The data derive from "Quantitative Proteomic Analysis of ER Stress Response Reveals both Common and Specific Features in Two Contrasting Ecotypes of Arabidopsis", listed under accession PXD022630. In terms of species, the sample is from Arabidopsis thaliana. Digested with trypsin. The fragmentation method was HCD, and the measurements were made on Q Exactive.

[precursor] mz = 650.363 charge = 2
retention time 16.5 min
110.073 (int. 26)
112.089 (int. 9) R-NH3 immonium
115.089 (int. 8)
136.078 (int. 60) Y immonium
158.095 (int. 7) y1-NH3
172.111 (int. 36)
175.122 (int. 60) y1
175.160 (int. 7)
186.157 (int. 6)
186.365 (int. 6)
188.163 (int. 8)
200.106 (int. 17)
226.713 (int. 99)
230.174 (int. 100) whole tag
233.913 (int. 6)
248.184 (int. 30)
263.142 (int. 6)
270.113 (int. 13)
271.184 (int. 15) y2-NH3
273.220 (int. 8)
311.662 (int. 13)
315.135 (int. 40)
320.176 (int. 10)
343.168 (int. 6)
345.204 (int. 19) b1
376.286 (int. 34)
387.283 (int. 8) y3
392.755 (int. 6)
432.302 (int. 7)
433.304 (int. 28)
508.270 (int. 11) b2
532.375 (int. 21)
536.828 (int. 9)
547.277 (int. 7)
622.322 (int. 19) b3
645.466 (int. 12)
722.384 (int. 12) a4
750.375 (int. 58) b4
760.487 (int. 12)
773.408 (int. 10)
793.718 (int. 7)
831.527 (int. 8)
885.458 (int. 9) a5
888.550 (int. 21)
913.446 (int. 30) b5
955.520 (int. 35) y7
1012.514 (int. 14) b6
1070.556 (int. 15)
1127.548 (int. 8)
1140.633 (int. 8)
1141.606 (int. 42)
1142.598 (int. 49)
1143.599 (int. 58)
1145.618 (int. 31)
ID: [TMT6plex]-DYNQYVLR
Confidence: very strong
Not ruled out: none
Modifications: a TMT 6/10/11-plex tag on the N-terminus; Calculated mass: 1298.6822 Da; Explained intensity: 39%; Measured neutral mass: 1298.711 Da